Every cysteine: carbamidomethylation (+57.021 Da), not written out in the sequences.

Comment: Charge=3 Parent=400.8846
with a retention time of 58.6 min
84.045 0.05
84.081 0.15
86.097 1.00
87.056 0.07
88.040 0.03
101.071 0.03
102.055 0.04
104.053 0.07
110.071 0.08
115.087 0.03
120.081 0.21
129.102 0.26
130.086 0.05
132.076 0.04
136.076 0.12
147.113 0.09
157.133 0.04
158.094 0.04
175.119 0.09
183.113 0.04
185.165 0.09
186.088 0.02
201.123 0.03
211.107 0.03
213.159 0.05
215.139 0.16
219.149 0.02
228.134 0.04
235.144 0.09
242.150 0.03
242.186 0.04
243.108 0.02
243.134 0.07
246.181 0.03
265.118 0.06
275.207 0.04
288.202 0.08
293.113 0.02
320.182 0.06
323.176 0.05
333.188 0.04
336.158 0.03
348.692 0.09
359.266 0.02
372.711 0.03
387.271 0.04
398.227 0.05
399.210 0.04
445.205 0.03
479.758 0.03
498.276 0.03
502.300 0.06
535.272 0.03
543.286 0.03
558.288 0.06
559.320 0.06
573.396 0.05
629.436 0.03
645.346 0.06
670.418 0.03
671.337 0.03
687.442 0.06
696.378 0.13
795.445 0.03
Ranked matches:
* LEYVGHDVLR (99%)
Mods: none | Theoretical neutral mass: 1199.6299 Da | Bonds covered: 8 of 9 | Organism: Nematostella vectensis | Precursor neutral mass: 1199.632 Da | Cleavage: one end was not made by the enzyme | Order taken from the database: L1-E2
Peak annotations: 86.097 is imm. L/I; 215.139 is a2; 696.378 is y6; 136.076 is imm. Y; 185.165 is int VL-CO; 348.692 is y6 2+; 175.119 is y1; 110.071 is imm. H; 288.202 is y2; 243.134 is b2; 502.300 is y4; 320.182 is y5 2+; 265.118 is int EY-CO; 398.227 is y7 2+; 84.045 is imm. E-H2O; 213.159 is int VL; 158.094 is y1-NH3; 387.271 is y3; 102.055 is imm. E; 795.445 is y7; 535.272 is y9-H2O 2+; 479.758 is y8 2+; 88.040 is imm. D; 293.113 is int EY

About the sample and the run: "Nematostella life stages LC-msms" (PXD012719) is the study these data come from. Material from Nematostella vectensis was analysed. Proteins were cut into peptides with trypsin. Spectra were recorded on Q Exactive using HCD fragmentation.